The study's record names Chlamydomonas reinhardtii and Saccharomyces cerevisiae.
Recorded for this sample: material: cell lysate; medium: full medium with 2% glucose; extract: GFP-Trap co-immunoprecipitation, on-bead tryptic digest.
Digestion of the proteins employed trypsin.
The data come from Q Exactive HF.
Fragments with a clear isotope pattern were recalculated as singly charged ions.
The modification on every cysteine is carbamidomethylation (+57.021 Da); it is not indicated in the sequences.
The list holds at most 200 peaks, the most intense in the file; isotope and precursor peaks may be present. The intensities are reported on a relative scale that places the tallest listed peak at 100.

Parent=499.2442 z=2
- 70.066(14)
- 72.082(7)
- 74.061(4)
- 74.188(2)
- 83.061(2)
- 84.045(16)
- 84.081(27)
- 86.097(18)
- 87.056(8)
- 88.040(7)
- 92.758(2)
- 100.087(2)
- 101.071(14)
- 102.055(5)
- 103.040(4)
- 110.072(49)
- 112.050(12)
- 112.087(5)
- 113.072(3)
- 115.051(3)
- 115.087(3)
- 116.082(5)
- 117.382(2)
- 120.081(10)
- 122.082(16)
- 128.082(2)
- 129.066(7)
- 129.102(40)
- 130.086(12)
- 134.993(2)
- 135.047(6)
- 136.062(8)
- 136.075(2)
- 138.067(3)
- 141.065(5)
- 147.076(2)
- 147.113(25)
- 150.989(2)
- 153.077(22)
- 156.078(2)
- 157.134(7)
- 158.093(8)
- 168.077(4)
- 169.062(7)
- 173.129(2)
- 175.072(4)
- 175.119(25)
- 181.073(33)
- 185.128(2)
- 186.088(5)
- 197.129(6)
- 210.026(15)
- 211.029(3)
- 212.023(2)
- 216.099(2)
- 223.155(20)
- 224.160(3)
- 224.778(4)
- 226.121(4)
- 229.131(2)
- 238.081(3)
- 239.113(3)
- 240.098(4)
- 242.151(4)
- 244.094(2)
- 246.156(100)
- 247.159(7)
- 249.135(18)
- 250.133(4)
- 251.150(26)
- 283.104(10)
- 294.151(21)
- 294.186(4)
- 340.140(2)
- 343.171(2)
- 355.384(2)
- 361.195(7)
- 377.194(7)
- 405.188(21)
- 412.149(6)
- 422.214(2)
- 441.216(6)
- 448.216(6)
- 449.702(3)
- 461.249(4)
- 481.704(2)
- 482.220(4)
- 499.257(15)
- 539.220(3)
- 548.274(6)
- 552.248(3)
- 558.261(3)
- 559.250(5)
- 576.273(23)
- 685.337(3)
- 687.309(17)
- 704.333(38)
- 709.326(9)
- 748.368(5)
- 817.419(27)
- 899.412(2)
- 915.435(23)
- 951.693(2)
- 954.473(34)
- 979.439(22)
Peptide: (carb)-HLQQSDAR
How sure: fairly high, 90%
PTMs: carbamylation on the N-terminus | Chemical formula: C39H64N16O15 | Explained intensity: 43% | Cleavages seen: 6 of 7 | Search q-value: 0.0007 | Protein: eIF-2-alpha kinase activator GCN1 (GCN1, P33892) | Location: 1278-1285 | Protein's organism: Saccharomyces cerevisiae | Precursor neutral mass: 996.474 Da
Explained peaks: imm(Q-NH3) at 84.045, imm(L/I) at 86.097, imm(D) at 88.040, imm(Q) at 101.071, imm(H) at 110.072, imm(R-NH3) at 112.087, a1 at 153.077, y1-NH3 at 158.093, y1 at 175.119, b1 at 181.073, y4-NH3(2+) at 216.099, y2-NH3 at 229.131, int. LQ at 242.151, y2 at 246.156, y2+i at 247.159, y3-H2O at 343.171, b3-NH3 at 405.188, b3 at 422.214, y4 at 448.216, y5-H2O at 558.261, y5-NH3 at 559.250, y5 at 576.273, y6-NH3 at 687.309, y6 at 704.333, y7 at 817.419